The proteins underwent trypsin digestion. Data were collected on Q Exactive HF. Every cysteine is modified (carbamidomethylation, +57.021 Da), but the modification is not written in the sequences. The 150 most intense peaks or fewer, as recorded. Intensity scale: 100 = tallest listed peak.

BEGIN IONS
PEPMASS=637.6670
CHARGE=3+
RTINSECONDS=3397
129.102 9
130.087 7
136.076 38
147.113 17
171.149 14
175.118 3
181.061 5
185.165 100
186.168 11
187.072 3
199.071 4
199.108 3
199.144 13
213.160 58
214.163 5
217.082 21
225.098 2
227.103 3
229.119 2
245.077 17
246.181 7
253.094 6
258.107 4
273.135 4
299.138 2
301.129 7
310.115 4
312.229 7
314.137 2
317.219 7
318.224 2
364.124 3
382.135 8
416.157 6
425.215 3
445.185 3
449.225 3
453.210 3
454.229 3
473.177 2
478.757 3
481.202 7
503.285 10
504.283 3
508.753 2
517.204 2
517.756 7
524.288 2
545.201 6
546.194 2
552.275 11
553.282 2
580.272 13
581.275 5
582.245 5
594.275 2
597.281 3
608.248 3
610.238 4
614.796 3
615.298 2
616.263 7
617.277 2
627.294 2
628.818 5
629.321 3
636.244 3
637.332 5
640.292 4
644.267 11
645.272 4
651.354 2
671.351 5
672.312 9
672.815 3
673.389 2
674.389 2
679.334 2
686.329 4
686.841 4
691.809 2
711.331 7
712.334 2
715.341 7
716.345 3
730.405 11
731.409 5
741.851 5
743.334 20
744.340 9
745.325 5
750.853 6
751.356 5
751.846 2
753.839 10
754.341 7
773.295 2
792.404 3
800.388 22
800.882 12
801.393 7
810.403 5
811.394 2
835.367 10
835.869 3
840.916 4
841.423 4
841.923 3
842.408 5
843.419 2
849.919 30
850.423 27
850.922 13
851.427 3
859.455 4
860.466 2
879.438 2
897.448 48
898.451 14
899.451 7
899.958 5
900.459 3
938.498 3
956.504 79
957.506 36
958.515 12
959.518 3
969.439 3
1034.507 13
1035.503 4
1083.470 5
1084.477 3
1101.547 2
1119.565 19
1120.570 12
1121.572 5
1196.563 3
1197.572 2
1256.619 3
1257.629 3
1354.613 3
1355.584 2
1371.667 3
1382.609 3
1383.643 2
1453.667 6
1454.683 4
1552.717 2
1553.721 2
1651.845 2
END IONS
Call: no reliable match
Neutral mass: 1909.979 Da